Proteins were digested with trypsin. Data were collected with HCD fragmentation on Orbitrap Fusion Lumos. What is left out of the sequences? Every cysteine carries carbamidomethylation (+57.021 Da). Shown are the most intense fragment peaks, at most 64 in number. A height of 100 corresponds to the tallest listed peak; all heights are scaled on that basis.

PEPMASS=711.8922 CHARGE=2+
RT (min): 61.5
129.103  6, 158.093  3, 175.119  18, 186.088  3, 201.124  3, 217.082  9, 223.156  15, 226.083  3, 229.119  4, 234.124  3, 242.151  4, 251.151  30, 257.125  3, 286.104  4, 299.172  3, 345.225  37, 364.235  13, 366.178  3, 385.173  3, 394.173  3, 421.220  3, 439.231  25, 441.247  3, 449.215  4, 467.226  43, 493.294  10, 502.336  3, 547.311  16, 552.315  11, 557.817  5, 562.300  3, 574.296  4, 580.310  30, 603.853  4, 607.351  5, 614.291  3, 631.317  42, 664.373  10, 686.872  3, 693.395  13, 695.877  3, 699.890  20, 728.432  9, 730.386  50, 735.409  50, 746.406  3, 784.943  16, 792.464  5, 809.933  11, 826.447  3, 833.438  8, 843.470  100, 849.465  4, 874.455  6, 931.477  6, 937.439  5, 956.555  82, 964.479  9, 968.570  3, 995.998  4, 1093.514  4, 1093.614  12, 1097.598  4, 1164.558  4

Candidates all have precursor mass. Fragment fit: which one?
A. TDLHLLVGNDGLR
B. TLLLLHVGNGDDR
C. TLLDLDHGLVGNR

Option A, TDLHLLVGNDGLR. Series b and y, matched ions: 15 for A, 1 for B and 1 for C.

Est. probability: 99%
Fragment assignments:
m/z 158.093: y1-NH3
m/z 175.119: y1
m/z 201.124: internal DL-CO
m/z 217.082: b2
m/z 223.156: internal LH-CO
m/z 229.119: internal DL
m/z 251.151: internal LH
m/z 345.225: y3
m/z 364.235: internal LHL
m/z 366.178: internal DLH
m/z 439.231: a4
m/z 449.215: b4-H2O
m/z 467.226: b4
m/z 547.311: y10 2+
m/z 552.315: a5
m/z 562.300: b5-H2O
m/z 574.296: y5
m/z 580.310: b5
m/z 603.853: y11 2+
m/z 614.291: y6-NH3
m/z 631.317: y6
m/z 693.395: b6
m/z 730.386: y7
m/z 792.464: b7
m/z 826.447: y8-NH3
m/z 843.470: y8
m/z 956.555: y9
m/z 1093.614: y10